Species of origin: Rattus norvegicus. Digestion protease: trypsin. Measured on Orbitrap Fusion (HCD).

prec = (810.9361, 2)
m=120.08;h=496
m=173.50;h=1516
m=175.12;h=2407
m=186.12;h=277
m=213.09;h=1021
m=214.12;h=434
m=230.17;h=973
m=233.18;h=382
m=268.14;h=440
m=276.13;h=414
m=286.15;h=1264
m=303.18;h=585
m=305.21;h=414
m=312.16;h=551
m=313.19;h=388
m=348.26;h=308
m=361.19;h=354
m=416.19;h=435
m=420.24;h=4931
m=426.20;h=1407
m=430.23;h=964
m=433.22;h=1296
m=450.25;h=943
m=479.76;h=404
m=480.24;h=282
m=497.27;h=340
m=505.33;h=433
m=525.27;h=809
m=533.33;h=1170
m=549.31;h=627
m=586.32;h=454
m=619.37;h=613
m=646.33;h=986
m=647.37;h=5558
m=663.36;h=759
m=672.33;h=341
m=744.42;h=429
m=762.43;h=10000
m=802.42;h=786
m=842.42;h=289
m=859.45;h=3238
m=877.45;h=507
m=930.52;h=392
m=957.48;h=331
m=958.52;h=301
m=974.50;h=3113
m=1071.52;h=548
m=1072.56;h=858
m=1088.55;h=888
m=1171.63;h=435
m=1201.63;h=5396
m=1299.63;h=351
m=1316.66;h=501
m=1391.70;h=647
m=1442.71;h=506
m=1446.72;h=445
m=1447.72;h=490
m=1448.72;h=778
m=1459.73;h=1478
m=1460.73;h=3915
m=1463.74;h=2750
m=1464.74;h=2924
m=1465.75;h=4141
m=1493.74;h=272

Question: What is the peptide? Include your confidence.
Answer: [+304.2071]-DLNPDVNVFQR
Estimated probability: 99%
Other candidates: -

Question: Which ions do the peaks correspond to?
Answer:
- 120.08: immonium F
- 175.12: y1
- 186.12: internal-VN-CO
- 213.09: internal-PD
- 214.12: internal-VN
- 276.13: internal-FQ
- 286.15: y2-NH3
- 303.18: y2
- 305.21: whole tag
- 312.16: internal-PDV
- 313.19: internal-VNV
- 361.19: internal-NVF
- 420.24: b1
- 426.20: internal-NPDV
- 430.23: y7-H2O^2
- 433.22: y3-NH3
- 450.25: y3
- 505.33: a2
- 525.27: internal-PDVNV
- 533.33: b2
- 549.31: y4
- 619.37: a3
- 646.33: y5-NH3
- 647.37: b3
- 663.36: y5
- 672.33: internal-PDVNVF
- 744.42: b4
- 762.43: y6
- 802.42: prec-NH3^2
- 842.42: b5-NH3
- 859.45: b5
- 877.45: y7
- 930.52: a6
- 957.48: y8-NH3
- 958.52: b6
- 974.50: y8
- 1071.52: y9-NH3
- 1072.56: b7
- 1088.55: y9
- 1171.63: b8
- 1201.63: y10